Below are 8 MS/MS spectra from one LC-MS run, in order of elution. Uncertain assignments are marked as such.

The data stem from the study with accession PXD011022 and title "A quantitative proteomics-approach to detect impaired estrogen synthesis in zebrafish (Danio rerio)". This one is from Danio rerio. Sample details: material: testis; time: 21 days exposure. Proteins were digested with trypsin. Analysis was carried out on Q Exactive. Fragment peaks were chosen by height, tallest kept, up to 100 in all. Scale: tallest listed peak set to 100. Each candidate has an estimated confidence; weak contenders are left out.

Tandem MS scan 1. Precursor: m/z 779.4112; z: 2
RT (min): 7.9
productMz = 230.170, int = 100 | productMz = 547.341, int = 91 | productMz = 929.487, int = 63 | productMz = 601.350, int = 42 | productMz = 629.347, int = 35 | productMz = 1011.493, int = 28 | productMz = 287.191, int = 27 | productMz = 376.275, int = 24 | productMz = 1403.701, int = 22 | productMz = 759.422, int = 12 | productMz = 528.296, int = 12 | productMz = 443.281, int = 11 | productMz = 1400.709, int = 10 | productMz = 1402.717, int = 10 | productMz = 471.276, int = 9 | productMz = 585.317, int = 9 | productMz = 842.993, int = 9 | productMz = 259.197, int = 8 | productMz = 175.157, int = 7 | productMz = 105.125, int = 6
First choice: (tmt)-GPSGTP(ox)GPDGNK(tmt) [leaning]
Ions assigned: whole tag at 230.17, a1 at 259.20, b1 at 287.19, y1 at 376.28, a3 at 443.28, b3 at 471.28, b4 at 528.30, y3 at 547.34, a5 at 601.35, b5 at 629.35, y5 at 759.42, y7 at 929.49, b9 at 1011.49

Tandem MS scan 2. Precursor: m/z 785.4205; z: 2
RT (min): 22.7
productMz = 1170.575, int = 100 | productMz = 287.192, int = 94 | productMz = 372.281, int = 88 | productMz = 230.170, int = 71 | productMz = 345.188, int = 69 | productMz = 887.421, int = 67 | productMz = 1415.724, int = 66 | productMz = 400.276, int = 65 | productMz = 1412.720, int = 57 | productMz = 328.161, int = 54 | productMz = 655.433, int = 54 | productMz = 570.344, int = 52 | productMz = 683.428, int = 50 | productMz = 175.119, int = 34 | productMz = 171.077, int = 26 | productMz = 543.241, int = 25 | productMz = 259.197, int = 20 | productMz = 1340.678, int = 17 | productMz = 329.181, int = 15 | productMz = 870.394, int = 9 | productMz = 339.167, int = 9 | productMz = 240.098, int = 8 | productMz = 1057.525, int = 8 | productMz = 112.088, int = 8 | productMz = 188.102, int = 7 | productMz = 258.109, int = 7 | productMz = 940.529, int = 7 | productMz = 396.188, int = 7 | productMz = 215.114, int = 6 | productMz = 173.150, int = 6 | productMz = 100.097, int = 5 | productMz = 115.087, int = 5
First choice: (tmt)-GLP(ox)GIP(ox)GSVGEP(ox)GR [leaning]
Ions assigned: imm(R-NH3) at 112.09, P(ox)G internal at 171.08, y1 at 175.12, y2-NH3 at 215.11, whole tag at 230.17, P(ox)GS-H2O internal at 240.10, P(ox)GS internal at 258.11, a1 at 259.20, b1 at 287.19, y3-NH3 at 328.16, y3 at 345.19, a2 at 372.28, b2 at 400.28, P(ox)GSVGE internal at 543.24, b4 at 570.34, a5 at 655.43, b5 at 683.43, y9-NH3 at 870.39, y9 at 887.42, b8 at 940.53, y11 at 1057.53, y12 at 1170.58

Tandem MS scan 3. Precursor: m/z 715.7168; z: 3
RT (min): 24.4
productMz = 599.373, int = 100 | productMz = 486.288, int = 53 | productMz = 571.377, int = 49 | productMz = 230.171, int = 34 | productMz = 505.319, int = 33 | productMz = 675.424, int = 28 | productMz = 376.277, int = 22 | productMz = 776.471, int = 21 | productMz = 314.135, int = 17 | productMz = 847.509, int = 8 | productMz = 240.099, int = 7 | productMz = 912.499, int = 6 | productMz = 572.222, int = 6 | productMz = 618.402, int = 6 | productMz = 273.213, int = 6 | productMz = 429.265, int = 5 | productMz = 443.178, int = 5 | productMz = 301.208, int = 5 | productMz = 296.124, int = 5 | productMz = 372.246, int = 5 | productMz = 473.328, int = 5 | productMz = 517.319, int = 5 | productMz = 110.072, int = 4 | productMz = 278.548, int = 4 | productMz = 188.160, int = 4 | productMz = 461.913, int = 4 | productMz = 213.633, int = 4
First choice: (tmt)-AAGGIPTDEEQATGLEK(tmt) [confident]
Modified residues: a TMT 6/10/11-plex tag on the N-terminus and a TMT 6/10/11-plex tag on K17
Molecular formula: C86[13C]8H155N21[15N]2O33
Mass error: -3.8 ppm
Termini: one end was not made by the enzyme
Ions assigned: whole tag at 230.17, a1 at 273.21, PTD-H2O internal at 296.12, b1 at 301.21, PTD internal at 314.14, b2 at 372.25, y1 at 376.28, b3 at 429.27, PTDE internal at 443.18, b4 at 486.29, y2 at 505.32, a5 at 571.38, PTDEE internal at 572.22, b5 at 599.37, y3 at 618.40, y4 at 675.42, y5 at 776.47, y6 at 847.51, b8 at 912.50

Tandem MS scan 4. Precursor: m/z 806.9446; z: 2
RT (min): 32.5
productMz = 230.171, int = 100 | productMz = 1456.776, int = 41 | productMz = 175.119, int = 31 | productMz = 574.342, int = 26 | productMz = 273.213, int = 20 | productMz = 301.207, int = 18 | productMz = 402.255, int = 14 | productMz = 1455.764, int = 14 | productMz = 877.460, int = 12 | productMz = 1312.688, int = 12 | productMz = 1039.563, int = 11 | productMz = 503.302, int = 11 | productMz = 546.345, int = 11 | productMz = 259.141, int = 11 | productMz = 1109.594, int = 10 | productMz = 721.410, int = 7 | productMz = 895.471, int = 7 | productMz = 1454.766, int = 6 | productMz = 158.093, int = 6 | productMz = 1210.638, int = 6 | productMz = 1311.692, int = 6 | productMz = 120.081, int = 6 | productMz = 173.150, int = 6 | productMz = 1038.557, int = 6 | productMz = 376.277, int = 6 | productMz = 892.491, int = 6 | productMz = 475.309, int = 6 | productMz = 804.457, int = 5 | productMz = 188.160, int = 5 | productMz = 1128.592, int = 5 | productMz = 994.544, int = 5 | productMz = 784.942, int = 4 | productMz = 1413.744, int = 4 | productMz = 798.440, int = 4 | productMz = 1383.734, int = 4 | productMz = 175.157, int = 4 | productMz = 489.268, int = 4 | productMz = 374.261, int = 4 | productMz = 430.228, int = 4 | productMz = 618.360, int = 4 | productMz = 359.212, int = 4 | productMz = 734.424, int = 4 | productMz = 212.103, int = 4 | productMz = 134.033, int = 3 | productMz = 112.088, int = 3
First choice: (tmt)-ATTAFSSVGTAITR with an M+1 precursor [confident]
Modified residues: a TMT 6/10/11-plex tag on the N-terminus
Molecular formula: C67[13C]4H119N18[15N]O23
Ions assigned: imm(R-NH3) at 112.09, imm(F) at 120.08, y1-NH3 at 158.09, y1 at 175.12, whole tag at 230.17, y2-NH3 at 259.14, a1 at 273.21, b1 at 301.21, y7^2 at 359.21, a2 at 374.26, b2 at 402.26, a3 at 475.31, b3 at 503.30, a4 at 546.35, b4 at 574.34, y6 at 618.36, b5 at 721.41, y8 at 804.46, b7-H2O at 877.46, b7 at 895.47, b8 at 994.54, y10 at 1038.56, y10 iso1 at 1039.56, y11 at 1109.59, y12 at 1210.64, y13 at 1311.69, y13 iso1 at 1312.69

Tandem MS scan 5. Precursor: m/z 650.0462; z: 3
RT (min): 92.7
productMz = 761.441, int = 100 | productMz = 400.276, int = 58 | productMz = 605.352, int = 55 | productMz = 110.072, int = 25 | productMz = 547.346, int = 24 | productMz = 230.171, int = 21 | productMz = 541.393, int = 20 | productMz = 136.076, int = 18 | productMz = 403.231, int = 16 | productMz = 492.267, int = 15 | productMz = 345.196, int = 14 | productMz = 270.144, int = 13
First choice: (tmt)-GLGTTDSVLIRIM(ox)VAR with an M+1 precursor [tentative]
Ions assigned: whole tag at 230.17, b2 at 400.28, y4 at 492.27, y5 at 605.35, y6 at 761.44

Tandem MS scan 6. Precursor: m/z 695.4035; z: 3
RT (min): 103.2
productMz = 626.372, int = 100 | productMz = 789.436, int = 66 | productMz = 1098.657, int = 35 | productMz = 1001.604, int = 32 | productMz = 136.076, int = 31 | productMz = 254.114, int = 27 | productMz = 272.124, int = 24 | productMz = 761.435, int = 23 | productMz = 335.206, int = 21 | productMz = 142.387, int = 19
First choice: (tmt)-GPIEYVPPATVEVLLTR with an M+1 precursor [fairly confident]
Modified residues: a TMT 6/10/11-plex tag on the N-terminus
Molecular formula: C94[13C]4H160N21[15N]O27
Ions assigned: imm(Y) at 136.08, b4 at 626.37, a5 at 761.44, b5 at 789.44, y9 at 1001.60, y10 at 1098.66

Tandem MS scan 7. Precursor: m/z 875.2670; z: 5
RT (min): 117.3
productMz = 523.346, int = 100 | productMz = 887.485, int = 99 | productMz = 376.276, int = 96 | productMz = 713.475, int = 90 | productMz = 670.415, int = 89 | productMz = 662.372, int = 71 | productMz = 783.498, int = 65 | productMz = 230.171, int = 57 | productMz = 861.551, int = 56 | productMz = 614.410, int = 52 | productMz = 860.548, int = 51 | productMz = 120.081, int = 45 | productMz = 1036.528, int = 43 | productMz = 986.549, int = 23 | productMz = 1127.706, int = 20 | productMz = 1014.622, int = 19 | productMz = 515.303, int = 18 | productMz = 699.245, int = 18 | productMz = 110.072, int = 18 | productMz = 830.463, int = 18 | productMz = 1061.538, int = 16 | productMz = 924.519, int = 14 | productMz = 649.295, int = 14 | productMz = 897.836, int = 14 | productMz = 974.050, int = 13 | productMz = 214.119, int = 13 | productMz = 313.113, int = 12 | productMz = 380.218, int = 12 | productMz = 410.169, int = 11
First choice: (tmt)-LISAVFPGIPDHLDAAVEC(cam)PK(tmt)PDC(cam)PNDTVIFFK(tmt) with an M+2 precursor [fairly confident]
Modified residues: a TMT 6/10/11-plex tag on the N-terminus, carbamidomethylation on C19, a TMT 6/10/11-plex tag on K21, carbamidomethylation on C24 and a TMT 6/10/11-plex tag on K33
Molecular formula: C192[13C]12H316N43[15N]3O55S2
Ions assigned: imm(H) at 110.07, imm(F) at 120.08, whole tag at 230.17, y1 at 376.28, y2 at 523.35, b4 at 614.41, PDHLDA internal at 649.30, y3 at 670.42, PDC(cam)PND internal at 699.25, b5 at 713.48, y4 at 783.50, b6 at 860.55, b6 iso1 at 861.55, b8 at 1014.62, b9 at 1127.71

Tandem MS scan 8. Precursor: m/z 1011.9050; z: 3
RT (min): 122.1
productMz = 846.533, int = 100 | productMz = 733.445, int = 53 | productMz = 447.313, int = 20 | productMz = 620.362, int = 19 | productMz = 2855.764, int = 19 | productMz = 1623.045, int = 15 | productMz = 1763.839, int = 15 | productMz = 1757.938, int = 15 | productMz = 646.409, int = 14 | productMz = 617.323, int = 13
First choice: (tmt)-TAAFLLPVLSQIYTDGPGEALQAAK(tmt) with an M+1 precursor [tentative]
Ions assigned: y2 at 447.31, b4 at 620.36, y4 at 646.41, b5 at 733.45, b6 at 846.53